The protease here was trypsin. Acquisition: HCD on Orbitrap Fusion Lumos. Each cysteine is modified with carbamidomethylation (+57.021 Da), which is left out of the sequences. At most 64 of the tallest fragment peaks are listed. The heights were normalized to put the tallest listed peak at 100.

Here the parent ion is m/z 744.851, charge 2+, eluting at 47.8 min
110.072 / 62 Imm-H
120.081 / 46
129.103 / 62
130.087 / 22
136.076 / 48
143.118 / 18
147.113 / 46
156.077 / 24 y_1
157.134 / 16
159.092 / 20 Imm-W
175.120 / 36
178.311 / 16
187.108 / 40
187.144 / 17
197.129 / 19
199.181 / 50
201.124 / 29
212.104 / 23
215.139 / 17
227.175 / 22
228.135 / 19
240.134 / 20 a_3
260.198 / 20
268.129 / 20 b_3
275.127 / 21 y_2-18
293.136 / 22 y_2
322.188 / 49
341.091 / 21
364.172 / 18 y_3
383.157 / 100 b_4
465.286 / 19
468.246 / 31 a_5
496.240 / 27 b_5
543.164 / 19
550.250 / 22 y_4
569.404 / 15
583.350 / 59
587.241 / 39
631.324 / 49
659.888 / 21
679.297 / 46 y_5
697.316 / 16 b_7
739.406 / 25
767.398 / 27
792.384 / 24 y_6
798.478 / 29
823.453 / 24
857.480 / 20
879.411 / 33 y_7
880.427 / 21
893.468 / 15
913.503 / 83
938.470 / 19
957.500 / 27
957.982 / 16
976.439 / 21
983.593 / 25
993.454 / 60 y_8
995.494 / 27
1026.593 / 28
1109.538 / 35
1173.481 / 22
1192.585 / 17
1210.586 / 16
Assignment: [Gln->pyro-Glu]-QGVDINSIEWAHH
Confidence: 99%
PTMs: cyclisation to pyroglutamate on the N-terminus
Formula: C66H93N19O21
Cleavages seen: 10 of 12